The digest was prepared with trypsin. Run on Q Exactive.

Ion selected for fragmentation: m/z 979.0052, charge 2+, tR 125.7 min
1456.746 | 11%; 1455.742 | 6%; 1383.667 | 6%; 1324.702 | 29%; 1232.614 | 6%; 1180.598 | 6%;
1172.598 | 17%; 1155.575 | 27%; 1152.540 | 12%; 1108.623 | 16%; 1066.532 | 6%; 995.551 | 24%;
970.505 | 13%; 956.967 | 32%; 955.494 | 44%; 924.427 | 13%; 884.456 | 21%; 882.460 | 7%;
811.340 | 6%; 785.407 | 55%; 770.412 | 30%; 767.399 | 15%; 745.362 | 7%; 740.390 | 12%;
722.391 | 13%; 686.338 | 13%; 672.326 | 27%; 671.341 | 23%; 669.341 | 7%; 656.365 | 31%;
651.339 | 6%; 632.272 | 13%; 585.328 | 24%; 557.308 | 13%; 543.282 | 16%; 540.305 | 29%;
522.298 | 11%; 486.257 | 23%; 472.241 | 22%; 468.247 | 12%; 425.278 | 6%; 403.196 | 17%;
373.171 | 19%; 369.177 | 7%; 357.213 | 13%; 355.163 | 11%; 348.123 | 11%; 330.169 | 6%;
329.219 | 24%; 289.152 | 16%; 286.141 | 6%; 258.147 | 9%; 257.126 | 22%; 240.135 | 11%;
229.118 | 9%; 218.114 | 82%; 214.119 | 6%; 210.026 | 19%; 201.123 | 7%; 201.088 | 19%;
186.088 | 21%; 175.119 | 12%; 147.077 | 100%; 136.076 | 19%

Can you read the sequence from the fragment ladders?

Precursor m/z = 979.0052, charge = 2+, neutral mass = 1955.996 Da.

The y series goes from the C-terminus, and its starting value is water plus a proton (19.018):
y1 147.077: +128.059 = Q
y2 218.114: +71.037 = A
y3 289.152: +71.038 = A
y4 403.196: +114.044 = N
y? 1172.598: +769.402 = an open gap
Interval from the last y ion to the full peptide (MH+): 784.41 = an open gap

b fragments, read from the N-terminus, starting with one proton (1.007):
b2 201.123: +200.116 = a gap consistent with L/I + S, or T + V
b3 258.147: +57.024 = G
b4 357.213: +99.066 = V
b5 486.257: +129.044 = E
b6 585.328: +99.071 = V
b7 656.365: +71.037 = A
b8 785.407: +129.042 = E
b9 882.460: +97.053 = P
b10 995.551: +113.091 = L/I
b11 1108.623: +113.072 = L/I
b13 1324.702: +216.079 = a gap consistent with D + T, or E + S
b14 1455.742: +131.040 = M

Across the two ladders, b 1455.742 to the complement of y 403.196: 99.07 = V

These singly charged ions give only part of the sequence: (200.116 Da)GVEVAEPLL(216.079 Da)MVNAAQ. Mass does not tell L from I, so L stands for either.

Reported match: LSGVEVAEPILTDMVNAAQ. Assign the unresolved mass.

200.116: LS, 200.116 by calculation
216.079: TD, 216.075 by calculation
Peptide mass: 1955.987 Da (calculated).

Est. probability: 0.99
Fragment annotation: 147.077 -> y1; 186.088 -> internal NA; 201.088 -> y2-NH3; 201.123 -> b2; 214.119 -> internal VN; 218.114 -> y2; 229.118 -> internal VE; 240.135 -> b3-H2O; 257.126 -> internal NAA; 258.147 -> b3; 286.141 -> internal GVE; 289.152 -> y3; 329.219 -> a4; 330.169 -> internal LTD; 348.123 -> internal TDM; 357.213 -> b4; 373.171 -> internal SGVE; 403.196 -> y4; 425.278 -> internal PILT; 468.247 -> b5-H2O; 486.257 -> b5; 540.305 -> internal PILTD; 585.328 -> b6; 656.365 -> b7; 671.341 -> internal PILTDM; 767.399 -> b8-H2O; 785.407 -> b8; 882.460 -> b9; 995.551 -> b10; 1108.623 -> b11; 1155.575 -> y11-NH3; 1172.598 -> y11; 1324.702 -> b13; 1455.742 -> b14